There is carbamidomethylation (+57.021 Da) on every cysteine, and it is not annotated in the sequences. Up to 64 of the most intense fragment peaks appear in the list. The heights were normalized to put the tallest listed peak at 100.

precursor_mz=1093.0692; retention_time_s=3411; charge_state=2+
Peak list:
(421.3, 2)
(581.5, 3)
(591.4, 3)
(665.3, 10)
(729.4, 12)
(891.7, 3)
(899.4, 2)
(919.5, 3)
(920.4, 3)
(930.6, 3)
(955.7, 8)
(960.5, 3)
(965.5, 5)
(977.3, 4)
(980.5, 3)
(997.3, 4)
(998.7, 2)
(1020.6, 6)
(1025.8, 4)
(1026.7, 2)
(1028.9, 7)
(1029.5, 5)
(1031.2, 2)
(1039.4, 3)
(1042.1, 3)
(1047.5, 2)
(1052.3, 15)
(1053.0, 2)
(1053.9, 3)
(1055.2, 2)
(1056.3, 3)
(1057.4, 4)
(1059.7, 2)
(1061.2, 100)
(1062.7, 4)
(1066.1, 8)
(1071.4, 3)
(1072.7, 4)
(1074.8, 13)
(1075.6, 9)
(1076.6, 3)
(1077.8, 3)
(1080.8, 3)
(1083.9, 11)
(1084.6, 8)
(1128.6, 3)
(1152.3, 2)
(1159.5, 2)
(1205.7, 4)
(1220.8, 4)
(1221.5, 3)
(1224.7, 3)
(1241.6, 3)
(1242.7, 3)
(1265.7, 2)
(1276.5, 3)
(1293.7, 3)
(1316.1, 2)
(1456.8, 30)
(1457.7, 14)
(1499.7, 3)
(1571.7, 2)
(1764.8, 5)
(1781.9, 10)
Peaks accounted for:
421.3,y3 +FVR
965.5,y9
1128.6,y10 +Y
1241.6,y11 +L
1456.8,y14 +GSA
1571.7,y15 +D
1781.9,y17 +PL
891.7,y17++
955.7,y18++ +K
729.4,b6
1057.4,b10
1220.8,b11 +Y
1224.7,y11-NH3
1293.7,a12
1083.9,precursor-H2O++
1242.7,y11 iso1
1457.7,y14 iso1
Possible sequences: {"KM[Oxidation]KPLDGSALYTGSALDFVR": "90%"}
Calculated monoisotopic mass: 2184.1249 Da | Explained intensity: 29% | Protein match: Collagen alpha-3(VI) chain (COL6A3, P12111) | Position in protein: 514-533 | Species: Homo sapiens | Precursor neutral mass: 2184.124 Da | Order taken from the database: K1-M2, P4-L5, G7-A9, T12-D17, F18-R20

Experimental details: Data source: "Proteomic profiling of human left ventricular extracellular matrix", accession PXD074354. Species: Homo sapiens. Decellularized human left ventricular extracellular matrix, used as a scaffold for recellularized engineered heart tissues in cardiotoxicity testing, was profiled by proteomics to characterize its composition. Pooled matrix samples were extracted into guanidine-soluble and guanidine-insoluble fractions and analysed by LC-MS/MS. The protein sample was treated with trypsin for digestion. Acquisition: CID on LTQ Orbitrap. Expect fragment mass errors of up to 0.5 m/z.